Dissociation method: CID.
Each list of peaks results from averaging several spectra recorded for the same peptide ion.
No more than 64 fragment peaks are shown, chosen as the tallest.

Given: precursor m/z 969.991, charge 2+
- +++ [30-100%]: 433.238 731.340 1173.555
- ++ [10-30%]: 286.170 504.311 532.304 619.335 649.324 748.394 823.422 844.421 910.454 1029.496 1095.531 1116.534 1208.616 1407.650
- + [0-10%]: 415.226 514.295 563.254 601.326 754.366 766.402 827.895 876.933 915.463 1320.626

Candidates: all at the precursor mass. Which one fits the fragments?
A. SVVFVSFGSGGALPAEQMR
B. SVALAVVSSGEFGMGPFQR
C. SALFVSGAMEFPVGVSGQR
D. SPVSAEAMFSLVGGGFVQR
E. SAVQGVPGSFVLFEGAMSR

Answer: A
Match counts for b and y ions: 19 for A, 2 for B, 0 for C, 1 for D and 2 for E.

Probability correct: 0.99
Fragment matches: 563.254 = y4, 731.340 = y6, 844.421 = y7, 915.463 = y8, 1029.496 = y10, 1116.534 = y11, 1173.555 = y12, 1320.626 = y13, 1407.650 = y14, 876.933 = y17++, 286.170 = b3, 433.238 = b4, 532.304 = b5, 619.335 = b6, 766.402 = b7, 823.422 = b8, 910.454 = b9, 1095.531 = b12, 1208.616 = b13, 415.226 = b4-H2O, 514.295 = b5-H2O, 601.326 = b6-H2O, 748.394 = b7-H2O, 504.311 = a5